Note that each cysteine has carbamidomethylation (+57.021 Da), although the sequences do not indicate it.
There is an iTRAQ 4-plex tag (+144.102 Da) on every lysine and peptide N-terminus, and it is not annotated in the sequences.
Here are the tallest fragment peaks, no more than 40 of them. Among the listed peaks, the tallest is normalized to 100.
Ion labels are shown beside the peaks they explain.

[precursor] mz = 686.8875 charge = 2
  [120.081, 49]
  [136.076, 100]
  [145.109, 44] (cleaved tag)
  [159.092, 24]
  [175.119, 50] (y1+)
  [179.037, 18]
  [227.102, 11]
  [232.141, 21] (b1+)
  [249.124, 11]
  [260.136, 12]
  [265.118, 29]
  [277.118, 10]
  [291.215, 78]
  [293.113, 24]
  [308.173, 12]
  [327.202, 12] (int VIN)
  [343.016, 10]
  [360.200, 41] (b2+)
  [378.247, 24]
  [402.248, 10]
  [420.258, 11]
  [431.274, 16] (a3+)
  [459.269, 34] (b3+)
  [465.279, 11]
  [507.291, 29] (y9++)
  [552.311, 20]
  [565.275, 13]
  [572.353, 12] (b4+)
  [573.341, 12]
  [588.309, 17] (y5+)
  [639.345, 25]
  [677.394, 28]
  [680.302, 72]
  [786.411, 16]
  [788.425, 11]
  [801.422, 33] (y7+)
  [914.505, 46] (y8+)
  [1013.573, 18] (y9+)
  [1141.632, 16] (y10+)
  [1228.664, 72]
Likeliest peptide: SQVINVIGNER (secure, 99%)
PTMs: only the fixed ones | Molecular formula: C55[13C]3H101N18[15N]O19 | Calculated mass: 1371.7592 Da | Precursor error: +0.9 ppm | Matched intensity: 35% | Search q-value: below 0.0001 | Taxon: Mus musculus | Measured neutral mass: 1371.760 Da | Order not shown by the fragments: N5-V6, I7-E10

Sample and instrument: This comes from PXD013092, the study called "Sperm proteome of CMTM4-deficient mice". The sample originates from Mus musculus. The sample: material: sperm; itraq mix: Cmtm4 knockout and wild type. The protein sample was treated with trypsin for digestion. Which instrument? Q Exactive.